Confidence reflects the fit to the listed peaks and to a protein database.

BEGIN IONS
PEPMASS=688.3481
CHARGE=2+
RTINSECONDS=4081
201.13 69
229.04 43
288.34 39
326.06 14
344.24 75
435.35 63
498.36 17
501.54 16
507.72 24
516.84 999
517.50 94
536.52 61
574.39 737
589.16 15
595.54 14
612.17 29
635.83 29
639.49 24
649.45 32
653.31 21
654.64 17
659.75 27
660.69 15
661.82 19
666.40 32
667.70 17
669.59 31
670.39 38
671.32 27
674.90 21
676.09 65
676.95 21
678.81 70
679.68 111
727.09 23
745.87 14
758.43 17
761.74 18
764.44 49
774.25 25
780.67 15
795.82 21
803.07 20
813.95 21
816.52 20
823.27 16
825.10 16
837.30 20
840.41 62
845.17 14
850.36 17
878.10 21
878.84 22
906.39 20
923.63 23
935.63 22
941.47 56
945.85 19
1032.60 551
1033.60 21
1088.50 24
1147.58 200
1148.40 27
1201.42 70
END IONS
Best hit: DIDPGNDLTFLR
Estimated confidence: firm
Mods: none; Precursor error: +2.7 ppm; Cleavages seen: 8 of 11; Precursor neutral mass: 1374.682 Da; Order not shown by the fragments: D1-I2, G5-N6, L11-R12
Fragment annotation:
201.13 a2+
229.04 b2+
288.34 y2+
344.24 b3+
435.35 y3+
516.84 y9++
574.39 y10++
612.17 b6+
649.45 y5+
679.68 precursor-H2O++
764.44 y6+
840.41 b8+
935.63 y8+
941.47 b9+
1032.60 y9+
1033.60 y9+ isotope
1088.50 b10+
1147.58 y10+
1148.40 y10+ isotope

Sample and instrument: The analysed material came from Magallana gigas. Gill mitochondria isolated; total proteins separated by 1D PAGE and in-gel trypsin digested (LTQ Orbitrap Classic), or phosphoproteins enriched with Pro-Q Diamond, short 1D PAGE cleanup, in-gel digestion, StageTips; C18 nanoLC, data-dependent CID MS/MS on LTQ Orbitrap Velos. The sample: material: gill mitochondria. Proteins were proteolysed with trypsin. Fragmentation mode: CID. Fragment m/z values are accurate only to about 0.5.